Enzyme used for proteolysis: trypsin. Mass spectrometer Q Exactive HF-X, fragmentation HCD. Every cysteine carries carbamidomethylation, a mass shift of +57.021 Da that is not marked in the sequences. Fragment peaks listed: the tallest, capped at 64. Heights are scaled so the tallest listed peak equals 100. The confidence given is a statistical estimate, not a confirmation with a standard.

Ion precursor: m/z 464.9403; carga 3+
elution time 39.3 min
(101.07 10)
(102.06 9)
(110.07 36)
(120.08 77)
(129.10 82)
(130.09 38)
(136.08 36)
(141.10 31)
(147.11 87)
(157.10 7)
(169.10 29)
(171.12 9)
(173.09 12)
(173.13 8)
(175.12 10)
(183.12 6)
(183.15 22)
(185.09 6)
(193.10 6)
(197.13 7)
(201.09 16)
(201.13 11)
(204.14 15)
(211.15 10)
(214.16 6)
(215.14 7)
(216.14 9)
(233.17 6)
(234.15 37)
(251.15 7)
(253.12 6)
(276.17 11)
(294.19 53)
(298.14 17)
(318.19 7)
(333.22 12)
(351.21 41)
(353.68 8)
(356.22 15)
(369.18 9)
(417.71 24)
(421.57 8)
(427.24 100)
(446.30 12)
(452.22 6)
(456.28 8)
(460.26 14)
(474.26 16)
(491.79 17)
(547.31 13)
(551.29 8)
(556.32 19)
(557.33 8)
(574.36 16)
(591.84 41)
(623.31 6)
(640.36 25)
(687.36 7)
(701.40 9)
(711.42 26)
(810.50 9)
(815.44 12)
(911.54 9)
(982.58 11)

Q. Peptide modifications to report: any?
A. Nope.

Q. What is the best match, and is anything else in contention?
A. LPAEATVHQIVSK (prob. 99%)

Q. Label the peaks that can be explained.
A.
mz,ion
147.11,y(1)
234.15,y(2)
333.22,y(3)
446.30,y(4)
574.36,y(5)
711.42,y(6)
356.22,y(6)++
810.50,y(7)
911.54,y(8)
982.58,y(9)
491.79,y(9)++
556.32,y(10)++
591.84,y(11)++
640.36,y(12)++
427.24,y(12)+++
211.15,b(2)
474.26,b(9)++
129.10,y(1)-H2O
130.09,y(1)-NH3
216.14,y(2)-H2O
215.14,y(4)-NH3++
557.33,y(5)-NH3
547.31,y(10)-H2O++
183.15,a(2)
298.14,internal PAE
369.18,internal PAEA
101.07,immonium Q
102.06,immonium E
110.07,immonium H